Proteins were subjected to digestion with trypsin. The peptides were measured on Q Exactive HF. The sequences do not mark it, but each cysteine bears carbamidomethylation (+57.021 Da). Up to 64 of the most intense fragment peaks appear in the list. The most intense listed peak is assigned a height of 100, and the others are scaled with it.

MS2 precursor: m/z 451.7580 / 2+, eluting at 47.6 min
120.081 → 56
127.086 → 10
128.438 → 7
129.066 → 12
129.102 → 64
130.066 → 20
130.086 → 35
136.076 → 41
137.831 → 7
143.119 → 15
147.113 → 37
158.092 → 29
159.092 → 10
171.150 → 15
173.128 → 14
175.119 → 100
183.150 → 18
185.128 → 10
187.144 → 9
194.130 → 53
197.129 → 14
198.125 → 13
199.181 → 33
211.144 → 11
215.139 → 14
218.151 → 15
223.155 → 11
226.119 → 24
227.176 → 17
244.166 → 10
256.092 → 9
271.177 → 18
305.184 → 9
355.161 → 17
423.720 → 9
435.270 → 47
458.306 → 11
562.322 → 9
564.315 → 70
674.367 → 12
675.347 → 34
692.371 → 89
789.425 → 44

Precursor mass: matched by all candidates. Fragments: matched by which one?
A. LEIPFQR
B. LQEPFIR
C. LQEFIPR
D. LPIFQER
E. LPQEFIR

Pick E, LPQEFIR.

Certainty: very high
Fragment ions: 120.081 imm F, 158.092 y1-NH3, 175.119 y1, 183.150 a2, 198.125 internal-PQ-CO, 211.144 b2, 226.119 internal-PQ, 271.177 y2-NH3, 355.161 internal-PQE, 435.270 y3, 564.315 y4, 674.367 y5-H2O, 675.347 y5-NH3, 692.371 y5, 789.425 y6